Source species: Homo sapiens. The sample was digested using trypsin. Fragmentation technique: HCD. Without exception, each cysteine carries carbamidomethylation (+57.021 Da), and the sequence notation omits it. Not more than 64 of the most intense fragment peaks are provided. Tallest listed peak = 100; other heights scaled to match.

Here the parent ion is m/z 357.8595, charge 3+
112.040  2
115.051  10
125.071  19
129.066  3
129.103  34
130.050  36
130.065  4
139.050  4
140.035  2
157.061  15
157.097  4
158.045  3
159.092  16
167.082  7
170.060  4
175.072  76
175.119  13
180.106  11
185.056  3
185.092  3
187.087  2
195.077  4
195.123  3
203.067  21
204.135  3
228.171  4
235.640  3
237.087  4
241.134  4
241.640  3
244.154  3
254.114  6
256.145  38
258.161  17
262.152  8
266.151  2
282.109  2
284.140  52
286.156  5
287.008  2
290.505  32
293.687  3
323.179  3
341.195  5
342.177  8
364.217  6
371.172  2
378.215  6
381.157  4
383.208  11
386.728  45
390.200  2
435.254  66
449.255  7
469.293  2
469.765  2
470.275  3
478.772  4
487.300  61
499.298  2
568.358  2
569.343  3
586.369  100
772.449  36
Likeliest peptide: DSPWVKPSR
Confidence in the match: secure
Also possible: n/a
Elemental formula: C48H74N14O14; Calculated monoisotopic mass: 1070.5509 Da; Precursor mass error: +5.4 ppm; Protein: Histone-lysine N-methyltransferase EHMT2 (EHMT2, Q96KQ7); Protein's organism: Homo sapiens; Observed mass: 1070.557 Da; Residues the ladder does not order: none
Peak labels: internal-SP-CO 157.097, immonium W 159.092, internal-SP-H2O 167.082, a2 175.072, y1 175.119, y3++ 180.106, b2-H2O 185.056, internal-SP 185.092, b2 203.067, internal-VK 228.171, y4-NH3++ 235.640, y4++ 244.154, internal-PW-CO 256.145, internal-WV-CO 258.161, y2 262.152, b3-H2O 282.109, internal-PW 284.140, internal-WV 286.156, y7+++ 290.505, y5++ 293.687, y3-H2O 341.195, y3-NH3 342.177, internal-SPW 371.172, y6-NH3++ 378.215, internal-PWV 383.208, y6++ 386.728, y7++ 435.254, y4-H2O 469.293, y8-H2O++ 469.765, y4-NH3 470.275, y8++ 478.772, y4 487.300, y5-H2O 568.358, y5-NH3 569.343, y5 586.369, y6 772.449